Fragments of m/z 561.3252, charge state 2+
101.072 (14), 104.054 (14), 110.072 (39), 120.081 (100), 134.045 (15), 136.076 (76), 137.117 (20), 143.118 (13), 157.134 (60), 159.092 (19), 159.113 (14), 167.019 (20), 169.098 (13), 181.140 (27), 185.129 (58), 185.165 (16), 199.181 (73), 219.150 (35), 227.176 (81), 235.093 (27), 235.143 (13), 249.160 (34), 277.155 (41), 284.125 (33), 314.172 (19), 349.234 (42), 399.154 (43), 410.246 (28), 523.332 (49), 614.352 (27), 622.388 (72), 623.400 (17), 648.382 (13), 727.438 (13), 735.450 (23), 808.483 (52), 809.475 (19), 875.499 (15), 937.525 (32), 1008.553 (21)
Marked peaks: 181.14 -> y1+; 410.25 -> y3+; 523.33 -> y4+; 808.48 -> y6+; 937.53 -> y7+; 1008.55 -> y8+; 185.13 -> b2+; 314.17 -> b3+; 157.13 -> a2+; 101.07 -> Q immonium; 159.09 -> W immonium
Matches:
* LAEWVLTQR(+6.02) (almost certain, 99%)
Elemental formula: C45[13C]6H82N14O14
Precursor error: +2.0 ppm
Backbone bonds with an ion: 6 of 8
Neutral mass: 1120.636 Da

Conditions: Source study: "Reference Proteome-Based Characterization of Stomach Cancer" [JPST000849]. Organism(s): Homo sapiens. Experimental condition: strain: SNU-16; material: cells; health: stomach cancer; fraction: fraction 6. The peptides come from proteins digested with trypsin. These are HCD spectra acquired on Q Exactive.